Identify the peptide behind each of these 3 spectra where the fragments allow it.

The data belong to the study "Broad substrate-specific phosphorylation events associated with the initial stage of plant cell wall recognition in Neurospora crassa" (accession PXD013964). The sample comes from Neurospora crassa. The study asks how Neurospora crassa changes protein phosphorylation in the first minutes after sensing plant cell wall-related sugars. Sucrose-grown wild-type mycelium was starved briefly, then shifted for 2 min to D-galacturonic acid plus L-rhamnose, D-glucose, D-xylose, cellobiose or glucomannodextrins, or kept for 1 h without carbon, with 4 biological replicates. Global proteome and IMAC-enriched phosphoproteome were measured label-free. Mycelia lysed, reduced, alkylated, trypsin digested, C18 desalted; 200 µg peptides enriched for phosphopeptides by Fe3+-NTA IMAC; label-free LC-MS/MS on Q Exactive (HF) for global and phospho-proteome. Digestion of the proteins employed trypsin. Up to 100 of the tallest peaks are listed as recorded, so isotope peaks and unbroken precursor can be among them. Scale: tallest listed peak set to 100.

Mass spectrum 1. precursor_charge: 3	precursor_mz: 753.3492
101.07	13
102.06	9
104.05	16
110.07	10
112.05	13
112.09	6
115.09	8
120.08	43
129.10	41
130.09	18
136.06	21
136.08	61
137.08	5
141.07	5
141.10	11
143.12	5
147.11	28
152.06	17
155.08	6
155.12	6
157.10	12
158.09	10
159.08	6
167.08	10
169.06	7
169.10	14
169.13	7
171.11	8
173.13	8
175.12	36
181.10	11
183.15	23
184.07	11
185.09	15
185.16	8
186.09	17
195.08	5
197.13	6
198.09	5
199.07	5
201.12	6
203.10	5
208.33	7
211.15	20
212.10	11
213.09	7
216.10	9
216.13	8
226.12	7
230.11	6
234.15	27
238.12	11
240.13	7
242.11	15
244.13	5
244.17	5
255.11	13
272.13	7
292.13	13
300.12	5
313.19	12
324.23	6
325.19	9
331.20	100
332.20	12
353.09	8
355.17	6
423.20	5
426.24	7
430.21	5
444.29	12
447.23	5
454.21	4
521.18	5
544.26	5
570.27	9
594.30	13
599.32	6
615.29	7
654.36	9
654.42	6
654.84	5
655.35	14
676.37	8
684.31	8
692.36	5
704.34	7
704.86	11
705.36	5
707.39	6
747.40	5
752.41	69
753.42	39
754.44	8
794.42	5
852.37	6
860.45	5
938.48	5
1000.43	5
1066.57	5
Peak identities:
mz,ion
147.11,y(1) +K
234.15,y(2) +S
331.20,y(3) +P
444.29,y(4) +I
654.42,y(6) +PI
186.09,b(2) +NA
353.09,b(3) +S(+79.97)
521.18,b(5) +PA
129.10,y(1)-H2O
130.09,y(1)-NH3
216.13,y(2)-H2O
313.19,y(3)-H2O
157.10,y(3)-H2O^2+
169.06,b(2)-NH3
255.11,b(3)-H3PO4
423.20,b(5)-H3PO4
570.27,b(6)-H3PO4
684.31,b(7)-H3PO4
1000.43,b(10)-H3PO4
158.09,a(2)
324.23,int. PII
325.19,int. NPI
426.24,int. TNPI
430.21,int. PAFN
615.29,int. PAFNNA
101.07,Q immonium
104.05,M immonium
120.08,F immonium
136.08,Y immonium
137.08,Y immonium M+1
332.20,y(3) M+1
Interpretation: NAS(+79.97)PAFNNAMYQTNPIIPSK [95%]
Cleavages seen: 8 of 19
Precursor neutral mass: 2257.026 Da

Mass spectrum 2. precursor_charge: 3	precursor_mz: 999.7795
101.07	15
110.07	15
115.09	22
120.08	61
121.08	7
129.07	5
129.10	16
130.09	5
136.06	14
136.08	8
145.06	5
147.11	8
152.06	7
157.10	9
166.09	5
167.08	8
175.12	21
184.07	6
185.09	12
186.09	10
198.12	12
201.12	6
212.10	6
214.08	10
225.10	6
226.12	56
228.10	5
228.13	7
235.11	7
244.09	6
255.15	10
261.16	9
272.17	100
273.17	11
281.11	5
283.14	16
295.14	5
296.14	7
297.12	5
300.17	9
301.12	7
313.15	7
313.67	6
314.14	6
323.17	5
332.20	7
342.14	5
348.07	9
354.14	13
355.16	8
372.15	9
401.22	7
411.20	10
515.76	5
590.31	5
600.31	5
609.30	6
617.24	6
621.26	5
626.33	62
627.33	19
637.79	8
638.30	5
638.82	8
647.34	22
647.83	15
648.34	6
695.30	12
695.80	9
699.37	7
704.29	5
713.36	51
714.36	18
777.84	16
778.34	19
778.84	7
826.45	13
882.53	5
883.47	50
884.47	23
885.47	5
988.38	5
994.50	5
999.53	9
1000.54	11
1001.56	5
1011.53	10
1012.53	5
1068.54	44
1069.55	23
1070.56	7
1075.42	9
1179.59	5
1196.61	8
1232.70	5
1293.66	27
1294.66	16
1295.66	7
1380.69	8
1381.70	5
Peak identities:
mz,ion
175.12,y(1) +R
272.17,y(2) +P
401.22,y(3) +E
626.33,y(5) +PQ
313.67,y(5)^2+
713.36,y(6) +S
826.45,y(7) +L
883.47,y(8) +G
1011.53,y(9) +Q
1068.54,y(10) +G
1196.61,y(11) +Q
1293.66,y(12) +P
647.34,y(12)^2+
1380.69,y(13) +S
145.06,b(2) +SG
255.15,y(2)-NH3
609.30,y(5)-NH3
994.50,y(9)-NH3
1179.59,y(11)-NH3
638.82,y(12)-NH3^2+
214.08,b(3)-H2O
301.12,b(4)-H2O
372.15,b(5)-H2O
617.24,b(7)-H2O
1075.42,b(11)-H3PO4
157.10,int. PS-CO
167.08,int. PS-H2O
185.09,int. PS
186.09,int. AN
198.12,int. PQ-CO
201.12,int. SL
226.12,int. PQ
235.11,int. YA
283.14,int. PQG
295.14,int. SPQ-H2O
313.15,int. SPQ
355.16,int. PQE
411.20,int. PQGQ
101.07,Q immonium
110.07,H immonium
120.08,F immonium
136.08,Y immonium
121.08,F immonium M+1
273.17,y(2) M+1
627.33,y(5) M+1
647.83,y(12)^2+ M+1
648.34,y(12)^2+ M+2
714.36,y(6) M+1
884.47,y(8) M+1
885.47,y(8) M+2
1012.53,y(9) M+1
1069.55,y(10) M+1
1070.56,y(10) M+2
1294.66,y(12) M+1
1295.66,y(12) M+2
1381.70,y(13) M+1
Interpretation: SGSSANMYAHS(+79.97)PSLFSPQGQGLSPQEPR [60%]; or SGS(+79.97)SANMYAHSPSLFSPQGQGLSPQEPR [15%]; or SGSS(+79.97)ANMYAHSPSLFSPQGQGLSPQEPR [15%]; or SGSSANMYAHSPS(+79.97)LFSPQGQGLSPQEPR [10%]
The fragments leave the site open.
Precursor neutral mass: 2996.317 Da

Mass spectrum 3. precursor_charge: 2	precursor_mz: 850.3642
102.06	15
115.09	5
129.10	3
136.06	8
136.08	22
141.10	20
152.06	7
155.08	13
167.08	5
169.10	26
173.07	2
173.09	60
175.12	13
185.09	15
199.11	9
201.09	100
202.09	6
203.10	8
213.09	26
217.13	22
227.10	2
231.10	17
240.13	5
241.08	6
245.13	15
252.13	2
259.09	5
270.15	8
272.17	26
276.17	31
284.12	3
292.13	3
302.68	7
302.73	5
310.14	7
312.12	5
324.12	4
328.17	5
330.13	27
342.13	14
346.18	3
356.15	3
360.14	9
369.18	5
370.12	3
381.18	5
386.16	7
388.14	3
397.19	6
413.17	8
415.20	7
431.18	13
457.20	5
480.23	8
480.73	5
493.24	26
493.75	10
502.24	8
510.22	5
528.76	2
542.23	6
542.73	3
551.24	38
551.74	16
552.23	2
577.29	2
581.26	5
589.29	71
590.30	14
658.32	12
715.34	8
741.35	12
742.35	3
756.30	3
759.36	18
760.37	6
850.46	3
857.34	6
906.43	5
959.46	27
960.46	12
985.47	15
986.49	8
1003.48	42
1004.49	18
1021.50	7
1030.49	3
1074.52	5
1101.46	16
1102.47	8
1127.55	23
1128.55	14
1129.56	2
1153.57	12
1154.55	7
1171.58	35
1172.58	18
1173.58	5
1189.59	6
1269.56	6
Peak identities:
mz,ion
175.12,y(1) +R
276.17,y(2) +T
589.29,y(5) +PSE
756.30,y(6) +S(+79.97)
857.34,y(7) +T
1101.46,y(9) +PF
551.24,y(9)^2+
1269.56,y(11) +PA
201.09,b(2) +AE
330.13,b(3) +E
431.18,b(4) +T
658.32,y(6)-H3PO4
759.36,y(7)-H3PO4
906.43,y(8)-H3PO4
1003.48,y(9)-H3PO4
502.24,y(9)-H3PO4^2+
542.23,y(9)-H2O^2+
1074.52,y(10)-H3PO4
1171.58,y(11)-H3PO4
312.12,b(3)-H2O
413.17,b(4)-H2O
510.22,b(5)-H2O
581.26,b(6)-H2O
173.09,a(2)
141.10,int. PA-CO
167.08,int. PS-H2O
169.10,int. PA
185.09,int. PS
199.11,int. TP
203.10,int. ET-CO
213.09,int. ET-H2O
217.13,int. PF-CO
231.10,int. ET
241.08,int. EE-H2O
245.13,int. PF
252.13,int. TPA-H2O
259.09,int. EE
270.15,int. TPA
328.17,int. PFT-H2O
342.13,int. EET-H2O
346.18,int. PFT
360.14,int. EET
457.20,int. EETP
102.06,E immonium
202.09,b(2) M+1
542.73,y(9)-H2O^2+ M+1
551.74,y(9)^2+ M+1
552.23,y(9)^2+ M+2
590.30,y(5) M+1
760.37,y(7)-H3PO4 M+1
1004.49,y(9)-H3PO4 M+1
1102.47,y(9) M+1
1172.58,y(11)-H3PO4 M+1
1173.58,y(11)-H3PO4 M+2
Interpretation: AEETPAPFTS(+79.97)PSETR [99%]
Cleavages seen: 9 of 14
Precursor neutral mass: 1698.714 Da